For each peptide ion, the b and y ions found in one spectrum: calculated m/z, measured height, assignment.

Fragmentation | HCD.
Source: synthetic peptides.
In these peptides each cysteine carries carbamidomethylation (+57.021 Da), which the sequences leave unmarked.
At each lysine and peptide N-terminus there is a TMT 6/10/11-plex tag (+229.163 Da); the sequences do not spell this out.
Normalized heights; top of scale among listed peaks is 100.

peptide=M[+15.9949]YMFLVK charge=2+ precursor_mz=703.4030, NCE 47
(376.276 : 100) = y1+
(377.206 : 18) = b1+
(475.344 : 48) = y2+
(540.269 : 7) = b2+
(588.428 : 24) = y3+
(671.309 : 3) = b3+
(735.497 : 14) = y4+
(818.378 : 2) = b4+
(866.537 : 4) = y5+
(1029.600 : 4) = y6+

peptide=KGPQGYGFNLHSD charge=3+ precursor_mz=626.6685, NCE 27
(221.077 : 5) = y2+
(294.218 : 2) = b1++
(322.728 : 2) = b2++
(358.136 : 32) = y3+
(435.284 : 5) = b4++
(463.795 : 3) = b5++
(471.220 : 3) = y4+
(545.326 : 8) = b6++
(573.837 : 13) = b7++
(585.263 : 1) = y5+
(587.428 : 1) = b1+
(647.371 : 17) = b8++
(704.393 : 92) = b9++
(760.935 : 100) = b10++
(829.464 : 2) = b11++

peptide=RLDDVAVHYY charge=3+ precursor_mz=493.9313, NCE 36
(182.081 : 6) = y1+
(307.695 : 15) = b3++
(345.145 : 9) = y2+
(365.208 : 39) = b4++
(386.271 : 2) = b1+
(414.742 : 19) = b5++
(450.261 : 100) = b6++
(482.203 : 3) = y3+
(499.795 : 65) = b7++
(568.325 : 6) = b8++
(614.382 : 6) = b3+
(729.409 : 16) = b4+
(828.478 : 11) = b5+
(899.515 : 60) = b6+
(998.583 : 30) = b7+

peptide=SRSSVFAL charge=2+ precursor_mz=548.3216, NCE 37
(132.102 : 27) = y1+
(203.139 : 29) = y2+
(317.202 : 2) = b1+
(324.187 : 21) = b4++
(350.207 : 4) = y3+
(373.722 : 29) = b5++
(447.256 : 100) = b6++
(473.303 : 3) = b2+
(482.774 : 58) = b7++
(647.367 : 11) = b4+
(746.436 : 35) = b5+
(779.441 : 4) = y7+
(893.504 : 35) = b6+
(964.541 : 12) = b7+